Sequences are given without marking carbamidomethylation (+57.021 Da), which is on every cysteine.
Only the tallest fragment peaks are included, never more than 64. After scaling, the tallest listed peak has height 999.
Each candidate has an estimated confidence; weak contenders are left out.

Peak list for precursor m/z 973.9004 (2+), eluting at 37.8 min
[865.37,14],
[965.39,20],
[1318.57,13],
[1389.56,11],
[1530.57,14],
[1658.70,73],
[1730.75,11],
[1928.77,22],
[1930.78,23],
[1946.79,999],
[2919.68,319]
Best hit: GCAPGADHQLNMCDLCK
Probability: 0.60
Lower-ranked matches: other [0.40]
Observed mass: 1945.786 Da
What each peak is: 1946.79 = p, 1658.70 = y14, 965.39 = p-NH3(2+), 865.37 = y15(2+), 1318.57 = y10

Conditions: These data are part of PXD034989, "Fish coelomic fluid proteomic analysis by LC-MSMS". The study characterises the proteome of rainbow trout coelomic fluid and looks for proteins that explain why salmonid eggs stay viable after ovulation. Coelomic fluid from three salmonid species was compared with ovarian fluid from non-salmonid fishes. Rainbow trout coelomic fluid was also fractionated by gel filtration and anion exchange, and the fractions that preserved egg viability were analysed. Digestion enzyme: trypsin. The mass spectrometer used for acquisition was timsTOF Pro.